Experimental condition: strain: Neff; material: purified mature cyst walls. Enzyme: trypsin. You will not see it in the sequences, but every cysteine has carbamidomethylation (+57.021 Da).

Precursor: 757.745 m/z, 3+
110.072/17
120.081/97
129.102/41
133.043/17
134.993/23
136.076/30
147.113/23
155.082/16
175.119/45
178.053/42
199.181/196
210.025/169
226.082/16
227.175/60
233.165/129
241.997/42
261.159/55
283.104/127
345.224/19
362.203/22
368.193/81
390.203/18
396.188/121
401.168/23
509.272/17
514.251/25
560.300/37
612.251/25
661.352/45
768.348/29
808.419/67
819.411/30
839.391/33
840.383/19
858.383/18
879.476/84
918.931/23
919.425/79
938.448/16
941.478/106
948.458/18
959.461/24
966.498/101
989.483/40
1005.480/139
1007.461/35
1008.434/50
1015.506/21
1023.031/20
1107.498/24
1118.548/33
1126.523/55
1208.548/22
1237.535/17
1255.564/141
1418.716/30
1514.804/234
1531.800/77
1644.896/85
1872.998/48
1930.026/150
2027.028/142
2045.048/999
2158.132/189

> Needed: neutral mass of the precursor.
2270.213 Da, where the mass equals 3 times (m/z − 1.00728).

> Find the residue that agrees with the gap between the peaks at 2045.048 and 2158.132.
The step is 113.084; leucine or isoleucine (L/I) has residue mass 113.084 and matches it.

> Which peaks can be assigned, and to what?
y18 2045.048, a2 199.181, y19 2158.132, y17 1930.026, y18-H2O 2027.028, y14 1644.896, y13 1531.800, b2 227.175, y16 1872.998, y1-H2O 129.102, y12 1418.716, b5 514.251, IDGD internal 401.168, y1 147.113, y3 362.203, y18++ 1023.031

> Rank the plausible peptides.
IIDGDLILSGERKEEQLSQK (99%)
Probably mixed in: FIECSAFTGENLK, 2+, precursor 758.36. Ions: b2 261.159, b3 390.203, y5 560.300, y6 661.352, y7 808.419, y10 1126.523, y11 1255.564